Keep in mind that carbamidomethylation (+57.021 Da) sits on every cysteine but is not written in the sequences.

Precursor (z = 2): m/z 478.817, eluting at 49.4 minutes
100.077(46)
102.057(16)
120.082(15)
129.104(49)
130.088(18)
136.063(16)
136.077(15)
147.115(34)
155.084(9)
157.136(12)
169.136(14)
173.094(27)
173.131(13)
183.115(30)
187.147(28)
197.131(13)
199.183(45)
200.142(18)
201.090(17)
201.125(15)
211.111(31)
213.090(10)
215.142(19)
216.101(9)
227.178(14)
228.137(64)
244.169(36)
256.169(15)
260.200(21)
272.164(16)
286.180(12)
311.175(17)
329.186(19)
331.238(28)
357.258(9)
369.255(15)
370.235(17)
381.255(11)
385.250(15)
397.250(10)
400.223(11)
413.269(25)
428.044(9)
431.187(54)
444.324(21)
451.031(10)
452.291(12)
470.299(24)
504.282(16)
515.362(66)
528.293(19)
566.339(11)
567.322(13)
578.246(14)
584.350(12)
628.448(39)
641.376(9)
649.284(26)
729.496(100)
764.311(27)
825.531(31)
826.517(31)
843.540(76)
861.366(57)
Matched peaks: 147.12 (y1 +K), 260.20 (y2 +I), 331.24 (y3 +A), 444.32 (y4 +L), 515.36 (y5 +A), 628.45 (y6 +L), 729.50 (y7 +T), 843.54 (y8 +N), 228.14 (b2 +IN), 329.19 (b3 +T), 129.10 (y1-H2O), 130.09 (y1-NH3), 825.53 (y8-H2O), 826.52 (y8-NH3), 413.27 (y8-H2O(2+)), 211.11 (b2-NH3), 311.18 (b3-H2O), 200.14 (a2), 470.30 (prec-NH3(2+)), 187.15 (int. TL-CO), 197.13 (int. TL-H2O), 215.14 (int. TL), 216.10 (int. NT), 256.17 (int. ALA), 286.18 (int. TLA), 369.26 (int. LALA), 400.22 (int. NTLA)
Plausible peptides:
1) INTLALAIK, 0.99
Formula: C44H81N11O12; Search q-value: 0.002; Source protein: FAD-dependent oxidoreductase (RAK27_10280, A0AAW9K4C9); Organism: Carnobacterium maltaromaticum; Peptide ends: one end was not made by the enzyme; Residues the ladder does not order: none

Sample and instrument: The digest was prepared with trypsin. Data were collected with HCD fragmentation on Q Exactive HF-X.